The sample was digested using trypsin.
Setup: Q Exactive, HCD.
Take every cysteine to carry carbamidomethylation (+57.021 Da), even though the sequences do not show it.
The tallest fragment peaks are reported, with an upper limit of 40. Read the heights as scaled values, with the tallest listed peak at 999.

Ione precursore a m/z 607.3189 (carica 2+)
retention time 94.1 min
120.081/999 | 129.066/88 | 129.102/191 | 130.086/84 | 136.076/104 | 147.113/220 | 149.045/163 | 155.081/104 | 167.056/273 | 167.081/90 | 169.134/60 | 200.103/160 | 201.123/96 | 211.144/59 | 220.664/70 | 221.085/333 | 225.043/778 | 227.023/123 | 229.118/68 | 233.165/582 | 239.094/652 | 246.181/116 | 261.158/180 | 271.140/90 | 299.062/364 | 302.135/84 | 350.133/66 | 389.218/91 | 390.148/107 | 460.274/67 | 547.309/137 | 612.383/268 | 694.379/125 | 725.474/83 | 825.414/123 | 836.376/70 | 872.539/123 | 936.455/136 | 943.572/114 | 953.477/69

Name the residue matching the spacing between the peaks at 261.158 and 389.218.
Here the gap is 128.060, a match for glutamine (Q) with its residue mass of 128.059.

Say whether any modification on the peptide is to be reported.
No, none.

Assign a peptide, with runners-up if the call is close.
FIQMFSDVVK 99%

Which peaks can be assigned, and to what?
[(120.081, "F immonium"), (129.102, "y1-H2O"), (130.086, "y1-NH3"), (147.113, "y1"), (233.165, "a2"), (246.181, "y2"), (261.158, "b2"), (302.135, "internal SDV"), (350.133, "internal FSD"), (389.218, "b3"), (460.274, "y4"), (547.309, "y5"), (694.379, "y6"), (825.414, "y7"), (936.455, "y8-NH3"), (953.477, "y8")]

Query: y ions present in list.
y1, y2, y4, y5, y6, y7 and y8.

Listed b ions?
b2 and b3.